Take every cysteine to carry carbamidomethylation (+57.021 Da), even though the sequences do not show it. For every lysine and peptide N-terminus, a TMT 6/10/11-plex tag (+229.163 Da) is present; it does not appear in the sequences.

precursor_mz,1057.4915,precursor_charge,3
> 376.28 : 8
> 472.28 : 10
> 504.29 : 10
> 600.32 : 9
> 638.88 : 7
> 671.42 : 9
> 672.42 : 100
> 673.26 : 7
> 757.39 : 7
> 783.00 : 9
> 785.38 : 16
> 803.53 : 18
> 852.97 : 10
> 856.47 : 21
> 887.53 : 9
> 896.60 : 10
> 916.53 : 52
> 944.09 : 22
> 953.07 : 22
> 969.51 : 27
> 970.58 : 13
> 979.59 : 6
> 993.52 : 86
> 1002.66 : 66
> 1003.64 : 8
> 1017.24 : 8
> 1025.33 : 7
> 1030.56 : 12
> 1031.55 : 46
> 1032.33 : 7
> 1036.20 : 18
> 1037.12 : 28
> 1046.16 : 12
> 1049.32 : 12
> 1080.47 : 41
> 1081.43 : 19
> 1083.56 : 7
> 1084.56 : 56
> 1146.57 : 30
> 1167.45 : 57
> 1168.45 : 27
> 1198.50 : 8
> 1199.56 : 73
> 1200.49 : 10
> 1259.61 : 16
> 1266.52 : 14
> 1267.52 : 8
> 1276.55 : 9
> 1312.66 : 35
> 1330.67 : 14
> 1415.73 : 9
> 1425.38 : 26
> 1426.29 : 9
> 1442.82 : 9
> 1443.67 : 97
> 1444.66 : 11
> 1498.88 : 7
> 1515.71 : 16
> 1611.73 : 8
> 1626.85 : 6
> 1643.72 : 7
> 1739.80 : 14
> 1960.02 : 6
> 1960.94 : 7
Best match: SFLM[+15.9949]HTAAGDEGGGQSLVSPGSCLEDFR (90%)
Error: -3.8 ppm | Explained intensity: 37% | Bond coverage: 8 of 27 | Source protein: Collagen alpha-2(IV) chain (COL4A2, P08572) | Organism: Homo sapiens | Termini: one end was not made by the enzyme | Residues the ladder does not order: S1-D10, E11-Q15, P20-D26
Marked peaks:
| m/z | ion |
|---|---|
| 1080.47 | y9 |
| 1167.45 | y10 |
| 1266.52 | y11 |
| 1276.55 | b10 |
| 638.88 | b10^2 |
| 852.97 | b15^2 |
| 896.60 | b16^2 |
| 953.07 | b17^2 |
| 1002.66 | b18^2 |
| 1046.16 | b19^2 |
| 1425.38 | b26^2 |
| 1498.88 | b27^2 |
| 1146.57 | y23-18^2 |
| 887.53 | b16-18^2 |
| 944.09 | b17-18^2 |
| 993.52 | b18-18^2 |
| 1037.12 | b19-18^2 |
| 1081.43 | y9+i |
| 1168.45 | y10+i |
| 1267.52 | y11+i |

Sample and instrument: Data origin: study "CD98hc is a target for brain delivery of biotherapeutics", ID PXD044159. The sample was obtained from Homo sapiens. Digestion protease: trypsin. Note that the data were acquired on Orbitrap Fusion with CID fragmentation. Expect fragment mass errors of up to 0.5 m/z.